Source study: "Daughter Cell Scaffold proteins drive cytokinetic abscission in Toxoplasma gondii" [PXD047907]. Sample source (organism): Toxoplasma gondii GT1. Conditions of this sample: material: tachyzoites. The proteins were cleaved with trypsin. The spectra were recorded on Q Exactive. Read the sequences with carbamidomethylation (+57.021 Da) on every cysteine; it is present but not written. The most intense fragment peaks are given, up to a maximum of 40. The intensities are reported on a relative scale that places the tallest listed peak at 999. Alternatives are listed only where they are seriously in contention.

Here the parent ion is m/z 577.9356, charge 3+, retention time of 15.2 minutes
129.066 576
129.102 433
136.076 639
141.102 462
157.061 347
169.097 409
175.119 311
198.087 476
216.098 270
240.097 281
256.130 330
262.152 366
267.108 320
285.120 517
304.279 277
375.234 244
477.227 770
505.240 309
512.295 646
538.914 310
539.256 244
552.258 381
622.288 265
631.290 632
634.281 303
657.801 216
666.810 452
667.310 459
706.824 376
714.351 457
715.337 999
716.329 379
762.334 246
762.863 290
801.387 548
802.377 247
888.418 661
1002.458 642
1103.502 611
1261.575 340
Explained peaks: 175.119 = y1, 262.152 = y2, 375.234 = y3, 512.295 = y4, 714.351 = y6, 801.387 = y7, 888.418 = y8, 1002.458 = y9, 1103.502 = y10, 552.258 = y10(2+), 1261.575 = y12, 631.290 = y12(2+), 666.810 = y13(2+), 715.337 = y14(2+), 802.377 = y16(2+), 129.066 = b2, 216.098 = b3, 622.288 = y12-H2O(2+), 657.801 = y13-H2O(2+), 706.824 = y14-NH3(2+), 198.087 = b3-H2O, 285.120 = b4-H2O, 141.102 = int PA-CO, 169.097 = int PA, 256.130 = int SPA, 667.310 = y13(2+) M+1
Assignment: GASSPASATNSSSDHLSR
Assignment confidence: 99%
Close rivals: none
Mods: none
Elemental formula: C67H110N24O30
Precursor error: +1.7 ppm
Share of listed intensity explained: 70%
Cleavages seen: 14 of 17
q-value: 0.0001
Protein match: Putative adenylosuccinate lyase (TGGT1_277760, S7W8K0)
Position in protein: 15-32
Order not fixed by the main ion series: G1-A2, S7-A8, S13-D14